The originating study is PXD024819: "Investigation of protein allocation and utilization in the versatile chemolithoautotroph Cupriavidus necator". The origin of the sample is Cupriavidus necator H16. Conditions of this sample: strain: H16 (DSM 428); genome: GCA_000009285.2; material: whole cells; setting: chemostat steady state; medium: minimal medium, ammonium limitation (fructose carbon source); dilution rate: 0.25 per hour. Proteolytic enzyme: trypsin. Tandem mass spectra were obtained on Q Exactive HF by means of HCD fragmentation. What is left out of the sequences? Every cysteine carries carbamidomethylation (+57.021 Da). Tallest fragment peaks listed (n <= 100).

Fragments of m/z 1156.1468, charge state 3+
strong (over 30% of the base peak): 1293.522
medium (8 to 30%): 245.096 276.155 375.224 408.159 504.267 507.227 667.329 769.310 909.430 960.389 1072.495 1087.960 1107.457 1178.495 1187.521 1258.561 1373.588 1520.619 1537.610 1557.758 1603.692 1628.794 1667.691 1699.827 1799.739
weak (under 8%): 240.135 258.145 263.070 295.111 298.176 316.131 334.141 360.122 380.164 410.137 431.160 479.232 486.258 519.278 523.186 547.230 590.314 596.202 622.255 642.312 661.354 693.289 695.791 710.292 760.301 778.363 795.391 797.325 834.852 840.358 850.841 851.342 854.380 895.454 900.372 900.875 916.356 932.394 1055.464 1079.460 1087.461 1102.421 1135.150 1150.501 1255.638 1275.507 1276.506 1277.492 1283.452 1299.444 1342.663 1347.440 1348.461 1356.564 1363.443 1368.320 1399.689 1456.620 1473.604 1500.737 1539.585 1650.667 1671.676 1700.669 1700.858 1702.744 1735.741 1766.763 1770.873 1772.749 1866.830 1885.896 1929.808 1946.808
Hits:
* RECTYSYFADPM[Oxidation]YVFM[Oxidation]DADYNQYEVEK (very high)
Modified residues: oxidation on M12 and oxidation on M16
Bonds covered: 22 of 26
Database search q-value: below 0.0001
Protein match: Elongation factor P (efp, Q0K8N9)
Location: 68-94
Protein's organism: Cupriavidus necator
Observed mass: 3465.419 Da
Residues the ladder does not order: R1-T4, E26-K27
Fragment matches:
ion	m/z
int(PM[Oxidation])	245.10
y2-H2O	258.15
int(M[Oxidation]D)	263.07
y2	276.16
int(FM[Oxidation])	295.11
int(FAD)	334.14
int(DPM[Oxidation])	360.12
y3	375.22
int(PM[Oxidation]Y)	408.16
int(FM[Oxidation]D)	410.14
int(ADPM[Oxidation])	431.16
y4-H2O	486.26
y4	504.27
int(PM[Oxidation]YV)	507.23
int(DPM[Oxidation]Y)	523.19
b4	547.23
y5	667.33
b11(2+)	695.79
b5	710.29
b12-H2O(2+)	760.30
b12(2+)	769.31
y6-NH3	778.36
y6	795.39
b6	797.33
b13(2+)	850.84
b13(2+)+i	851.34
b14(2+)	900.37
b14(2+)+i	900.88
y7	909.43
a7	932.39
b7	960.39
y8-NH3	1055.46
y8	1072.50
a8	1079.46
y17(2+)	1087.46
y17(2+)+i	1087.96
b8	1107.46
a9	1150.50
b9	1178.50
y9	1187.52
y10	1258.56
b10-H2O	1275.51
b10-NH3	1276.51
b10	1293.52
y11-NH3	1356.56
y11	1373.59
y12-CH4SO	1456.62
b12-CH4SO	1473.60
y12	1520.62
b12	1537.61
y13-CH4SO	1603.69
y13-NH3	1650.67
y13	1667.69
b13	1700.67
b14-CH4SO	1735.74
y14	1766.76
b14	1799.74
y15	1929.81
b15	1946.81
Probable co-eluting peptide: ITTINAAAGTGSFNVSFAAGDVTK (2+, m/z 1157.09): y5 519.28, y6 590.31, y7 661.35, y9 895.45, y12 1255.64, y13 1342.66, y14 1399.69, y15 1500.74, y16 1557.76, y17 1628.79, y18 1699.83, y19 1770.87